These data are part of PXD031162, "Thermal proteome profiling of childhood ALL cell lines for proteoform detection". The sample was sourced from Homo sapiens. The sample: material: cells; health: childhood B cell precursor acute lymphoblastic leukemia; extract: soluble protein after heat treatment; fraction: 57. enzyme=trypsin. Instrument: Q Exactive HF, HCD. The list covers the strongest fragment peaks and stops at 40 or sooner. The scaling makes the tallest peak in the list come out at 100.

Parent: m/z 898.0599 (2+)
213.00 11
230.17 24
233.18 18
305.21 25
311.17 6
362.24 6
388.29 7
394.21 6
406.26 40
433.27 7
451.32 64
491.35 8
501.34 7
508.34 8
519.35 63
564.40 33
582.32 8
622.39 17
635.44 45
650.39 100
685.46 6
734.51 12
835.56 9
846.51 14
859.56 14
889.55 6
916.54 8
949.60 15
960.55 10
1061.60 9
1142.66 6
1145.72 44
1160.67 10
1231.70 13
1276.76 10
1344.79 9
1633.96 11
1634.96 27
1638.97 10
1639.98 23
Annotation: 650.39 b3, 451.32 y1, 519.35 b2, 635.44 y3, 1145.72 y8, 406.26 b1, 564.40 y2, 305.21 tag ion, 622.39 a3, 949.60 y6, 846.51 b5, 1231.70 b9, 734.51 y4, 960.55 b6, 1160.67 b8, 1276.76 y9, 835.56 y5, 1344.79 b10, 1061.60 b7, 582.32 PVNTVA internal, 491.35 a2, 501.34 b2-H2O, 311.17 PVN internal, 889.55 precursor-NH3^2, 1142.66 b8-H2O
Peptide: [+304.2071]-TLMPVNTVALK[+304.2071]
Probability correct: 0.99
Also possible: none found
PTMs: a TMTpro tag on the N-terminus and a TMTpro tag on K11 | Precursor mass error: +6.6 ppm | Explained intensity: 76% | Bond coverage: 9 of 10 | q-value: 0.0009 | Source protein: Mitochondrial antiviral-signaling protein (MAVS, Q7Z434) | Location: 301-311 | Protein's organism: Homo sapiens | Neutral mass: 1794.105 Da | Peptide ends: one end was not made by the enzyme